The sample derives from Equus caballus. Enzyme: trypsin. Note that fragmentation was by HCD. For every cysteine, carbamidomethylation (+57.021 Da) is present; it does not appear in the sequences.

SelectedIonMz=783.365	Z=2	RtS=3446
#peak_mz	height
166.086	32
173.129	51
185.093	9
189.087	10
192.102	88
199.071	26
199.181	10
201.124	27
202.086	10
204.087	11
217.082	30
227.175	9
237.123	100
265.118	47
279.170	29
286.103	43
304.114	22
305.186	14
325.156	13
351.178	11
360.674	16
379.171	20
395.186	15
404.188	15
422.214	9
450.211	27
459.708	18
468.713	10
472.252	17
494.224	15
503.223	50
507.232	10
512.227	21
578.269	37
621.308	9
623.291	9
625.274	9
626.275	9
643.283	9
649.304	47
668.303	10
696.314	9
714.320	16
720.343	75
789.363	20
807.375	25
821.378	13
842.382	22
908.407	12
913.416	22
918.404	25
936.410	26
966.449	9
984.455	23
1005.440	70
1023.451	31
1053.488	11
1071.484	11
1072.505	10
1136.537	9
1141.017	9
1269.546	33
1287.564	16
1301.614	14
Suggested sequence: YTPSGHAGAAASESLF (confidence 99%)
Mods: none
Elemental formula: C69H100N18O24
Theoretical neutral mass: 1564.7158 Da
Intensity explained: 36%
Backbone bonds with an ion: 9 of 15
From protein: Fructose-bisphosphate aldolase (ALDOA, A0A3Q2L254)
Residues: 387-402
Observed mass: 1564.715 Da
Stretches of unproven order: Y1-T2, P3-H6, G8-A9, E13-S14
Annotation: y1 = 166.086, a2 = 237.123, b2 = 265.118, y2 = 279.170, int SES-H2O = 286.103, int SES = 304.114, int PSGH = 379.171, int PSGHA = 450.211, int PSGHAG = 507.232, b6-H2O = 625.274, b6 = 643.283, b7-H2O = 696.314, b7 = 714.320, b9 = 842.382, b10 = 913.416, b11-H2O = 966.449, b11 = 984.455, b12-H2O = 1053.488, b12 = 1071.484, b14-H2O = 1269.546, b14 = 1287.564, y14 = 1301.614